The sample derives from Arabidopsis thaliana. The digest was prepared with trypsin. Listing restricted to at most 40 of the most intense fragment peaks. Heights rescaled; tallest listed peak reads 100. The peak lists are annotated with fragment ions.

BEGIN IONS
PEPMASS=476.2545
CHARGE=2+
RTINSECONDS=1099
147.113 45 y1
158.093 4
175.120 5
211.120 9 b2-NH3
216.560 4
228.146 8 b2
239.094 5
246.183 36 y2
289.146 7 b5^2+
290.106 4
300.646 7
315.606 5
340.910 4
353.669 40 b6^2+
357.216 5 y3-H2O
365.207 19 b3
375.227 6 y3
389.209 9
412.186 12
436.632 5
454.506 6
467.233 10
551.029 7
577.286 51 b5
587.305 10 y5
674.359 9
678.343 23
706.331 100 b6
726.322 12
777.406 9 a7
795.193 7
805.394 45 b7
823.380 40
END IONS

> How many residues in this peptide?
It has 8 residues.

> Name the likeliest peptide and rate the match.
ARHPDEVK 98%

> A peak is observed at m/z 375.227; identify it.
The m/z 375.227 peak is y3, meaning the last 3 residues (EVK), charge 1+.

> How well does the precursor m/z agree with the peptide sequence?
Theory gives m/z 476.2540; the error is then +1.1 ppm.